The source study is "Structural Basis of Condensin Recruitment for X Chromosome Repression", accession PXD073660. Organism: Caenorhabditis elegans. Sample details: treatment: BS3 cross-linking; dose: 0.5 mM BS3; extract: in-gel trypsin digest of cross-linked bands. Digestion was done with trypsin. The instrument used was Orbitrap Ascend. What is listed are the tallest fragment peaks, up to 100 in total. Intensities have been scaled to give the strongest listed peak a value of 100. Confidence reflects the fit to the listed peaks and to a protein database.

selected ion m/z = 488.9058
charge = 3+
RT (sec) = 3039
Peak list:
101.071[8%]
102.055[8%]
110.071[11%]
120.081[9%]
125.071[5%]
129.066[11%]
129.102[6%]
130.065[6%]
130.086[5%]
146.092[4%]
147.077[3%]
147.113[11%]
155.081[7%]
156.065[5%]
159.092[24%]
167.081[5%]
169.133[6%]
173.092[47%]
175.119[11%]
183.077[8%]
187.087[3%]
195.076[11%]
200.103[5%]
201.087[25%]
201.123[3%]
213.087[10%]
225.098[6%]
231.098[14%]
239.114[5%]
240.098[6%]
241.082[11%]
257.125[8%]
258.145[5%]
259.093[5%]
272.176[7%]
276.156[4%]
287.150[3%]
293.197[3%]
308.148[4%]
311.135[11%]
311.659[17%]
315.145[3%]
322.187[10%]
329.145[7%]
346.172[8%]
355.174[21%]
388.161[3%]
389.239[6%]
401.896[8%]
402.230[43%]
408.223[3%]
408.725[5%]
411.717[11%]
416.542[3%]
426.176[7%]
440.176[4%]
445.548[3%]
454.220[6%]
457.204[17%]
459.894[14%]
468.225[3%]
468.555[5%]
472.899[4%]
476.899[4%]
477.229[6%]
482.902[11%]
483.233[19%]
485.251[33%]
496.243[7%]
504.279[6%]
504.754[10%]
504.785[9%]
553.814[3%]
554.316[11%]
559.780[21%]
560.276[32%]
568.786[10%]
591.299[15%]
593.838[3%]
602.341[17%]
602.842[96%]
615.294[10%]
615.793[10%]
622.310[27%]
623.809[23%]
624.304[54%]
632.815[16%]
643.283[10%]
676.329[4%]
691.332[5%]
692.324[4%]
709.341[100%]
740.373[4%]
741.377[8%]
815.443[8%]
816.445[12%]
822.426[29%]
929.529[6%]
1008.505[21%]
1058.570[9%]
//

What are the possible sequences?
{"(+26.02)-SSQQWISHYFR": "probable"}

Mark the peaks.
709.341: y5, 624.304: y9-NH3²⁺, 173.092: a2, 485.251: y3, 560.276: y8-NH3²⁺, 822.426: y6, 622.310: y4, 201.087: b2, 159.092: Imm-W, 623.809: y9-H2O²⁺, 355.174: y5²⁺, 1008.505: y7, 559.780: y8-H2O²⁺, 483.233: precursor-NH3³⁺, 457.204: b4, 311.659: y4²⁺, 632.815: y9²⁺, 175.119: y1, 311.135: b3-H2O, 411.717: y6²⁺, 482.902: precursor-H2O³⁺, 110.071: Imm-H, 643.283: b5, 504.754: y7²⁺, 322.187: y2, 568.786: y8²⁺, 120.081: Imm-F, 346.172: y5-H2O²⁺, 183.077: b2-H2O, 257.125: int(QQ), 101.071: Imm-Q, 496.243: y7-NH3²⁺, 329.145: b3, 225.098: int(SH), 691.332: y5-H2O, 676.329: y10²⁺, 440.176: b4-NH3, 287.150: int(QW-CO), 468.225: y3-NH3, 388.161: int(SHY), 315.145: int(QW), 201.123: int(IS)

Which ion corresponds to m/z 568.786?
The peak at m/z 568.786 is assigned to y8²⁺, which represents the last 8 residues (QWISHYFR), charge 2+.